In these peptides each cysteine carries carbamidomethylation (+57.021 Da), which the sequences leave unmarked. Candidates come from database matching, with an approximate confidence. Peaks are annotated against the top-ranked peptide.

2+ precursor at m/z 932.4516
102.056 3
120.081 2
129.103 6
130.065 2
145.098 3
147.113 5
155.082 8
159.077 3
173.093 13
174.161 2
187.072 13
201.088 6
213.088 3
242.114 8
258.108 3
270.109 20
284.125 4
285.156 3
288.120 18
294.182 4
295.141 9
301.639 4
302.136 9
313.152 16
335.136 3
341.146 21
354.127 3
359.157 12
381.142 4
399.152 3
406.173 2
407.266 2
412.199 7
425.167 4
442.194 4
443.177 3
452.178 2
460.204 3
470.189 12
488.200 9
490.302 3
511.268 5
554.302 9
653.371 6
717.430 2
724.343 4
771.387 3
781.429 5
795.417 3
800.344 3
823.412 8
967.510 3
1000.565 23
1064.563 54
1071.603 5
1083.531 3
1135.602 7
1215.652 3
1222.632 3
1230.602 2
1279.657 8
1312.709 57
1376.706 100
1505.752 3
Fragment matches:
1376.706  y12
1312.709  y12-CH4SO
1064.563  y8
1000.565  y8-CH4SO
341.146  b4-H2O
270.109  b3-H2O
288.120  b3
313.152  PGSA internal
173.093  TA internal
187.072  b2
359.157  b4
470.189  b5-H2O
554.302  y4
302.136  ETA internal
488.200  b5
1279.657  y11
155.082  PG internal
242.114  PGS internal
412.199  PWQ internal
1135.602  y9
129.103  y1-H2O
653.371  y5
201.088  AE internal
511.268  PWQV internal
781.429  y6
1071.603  y9-CH4SO
147.113  y1
284.125  EPG internal
294.182  y2
1215.652  y11-CH4SO
1222.632  y10
145.098  TA-CO internal
771.387  PWQVM(ox)L internal
460.204  a5
967.510  y7
800.344  b9
159.077  a2
102.056  Imm-E
490.302  y4-CH4SO
1505.752  y13
120.081  Imm-F
407.266  y3
717.430  y6-CH4SO
Likeliest peptide: GETAEPGSAPWQVM(ox)LFK, 99%
Mods: oxidation on M14; Calculated monoisotopic mass: 1862.8873 Da; Error: +0.7 ppm; Matched intensity: 87%; Protein's organism: Xenopus laevis; Stretches of unproven order: G1-E2

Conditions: The sample was obtained from Xenopus laevis. Sample conditions: material: calvaria bone (frontoparietal); time: stage NF60 (metamorphic tadpole). Proteolysis: trypsin. The instrument was Q Exactive HF-X. Processing: isotope clusters collapsed and converted to charge 1; other peaks left as measured.